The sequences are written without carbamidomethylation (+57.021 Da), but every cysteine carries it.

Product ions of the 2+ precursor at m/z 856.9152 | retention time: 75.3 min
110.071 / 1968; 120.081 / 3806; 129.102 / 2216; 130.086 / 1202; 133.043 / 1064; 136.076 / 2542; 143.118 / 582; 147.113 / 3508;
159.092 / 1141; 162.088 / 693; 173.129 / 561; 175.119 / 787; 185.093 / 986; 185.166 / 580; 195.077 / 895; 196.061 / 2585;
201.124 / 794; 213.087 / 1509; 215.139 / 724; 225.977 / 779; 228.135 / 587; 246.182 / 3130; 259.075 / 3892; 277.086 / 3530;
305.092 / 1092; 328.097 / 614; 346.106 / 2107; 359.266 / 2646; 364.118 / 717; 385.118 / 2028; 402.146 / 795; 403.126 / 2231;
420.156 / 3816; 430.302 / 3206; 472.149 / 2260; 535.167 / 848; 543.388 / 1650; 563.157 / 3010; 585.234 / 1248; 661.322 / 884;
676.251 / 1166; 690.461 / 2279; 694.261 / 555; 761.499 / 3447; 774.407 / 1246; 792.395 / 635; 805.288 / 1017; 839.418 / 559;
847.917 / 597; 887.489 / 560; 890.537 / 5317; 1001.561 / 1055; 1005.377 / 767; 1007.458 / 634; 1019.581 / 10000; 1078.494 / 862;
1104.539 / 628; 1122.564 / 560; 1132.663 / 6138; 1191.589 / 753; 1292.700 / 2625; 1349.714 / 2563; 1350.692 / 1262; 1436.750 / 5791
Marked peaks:
147.113: y1 +K
246.182: y2 +V
359.266: y3 +I
430.302: y4 +A
543.388: y5 +L
690.461: y6 +F
761.499: y7 +A
890.537: y8 +E
1019.581: y9 +E
1132.663: y10 +L
1292.700: y11 +C
1349.714: y12 +G
1436.750: y13 +S
792.395: y14(2+) +M(ox)
277.086: b2 +EM(ox)
364.118: b3 +S
694.261: b6 +GCL
129.102: y1-H2O
130.086: y1-NH3
1001.561: y9-H2O
213.087: b2-CH4SO
259.075: b2-H2O
346.106: b3-H2O
403.126: b4-H2O
563.157: b5-H2O
676.251: b6-H2O
805.288: b7-H2O
1005.377: b9-H2O
847.917: precursor-H2O(2+)
305.092: internal-SGC
120.081: imm F
133.043: imm C(cam)
Match: EM(ox)SGCLEEAFLAIVK
How sure: firm, 99%
PTMs: oxidation on M2; Calculated monoisotopic mass: 1711.8161 Da; Backbone bonds with an ion: 14 of 14

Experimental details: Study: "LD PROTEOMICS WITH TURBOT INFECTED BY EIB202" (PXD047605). The sample is from Scophthalmus maximus. Sample conditions: material: liver lipid droplets; time: 48 hours post-injection; treatment: PBS injection (control). Cleaved with trypsin. Instrument and fragmentation method: Q Exactive HF, HCD.